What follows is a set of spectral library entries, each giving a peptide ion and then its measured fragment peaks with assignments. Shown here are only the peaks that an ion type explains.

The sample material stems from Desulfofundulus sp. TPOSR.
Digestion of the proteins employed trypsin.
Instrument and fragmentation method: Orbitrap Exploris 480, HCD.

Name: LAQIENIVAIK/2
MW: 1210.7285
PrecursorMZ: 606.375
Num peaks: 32
101.071 661 imm. Q
102.056 85 imm. E
129.103 130 y1-H2O
130.087 95 y1-NH3
147.114 319 y1
157.134 548 a2
185.129 442 b2
200.104 232 internal AQ
214.157 134 internal QI-CO
242.151 52 internal QI
244.095 70 internal EN
260.199 150 y2
285.194 40 a3
313.189 601 b3
331.236 428 y3
357.180 95 internal IEN
430.305 312 y4
456.245 74 internal ENIV
470.263 63 internal IENI
505.308 731 y9-H2O 2+
514.315 51 y9 2+
541.315 57 y10-NH3 2+
543.387 124 y5
657.432 368 y6
669.360 80 b6
782.447 55 b7
786.476 999 y7
899.561 989 y8
1009.611 55 y9-H2O
1010.595 252 y9-NH3
1027.621 328 y9
1098.656 189 y10
Confidence: 0.98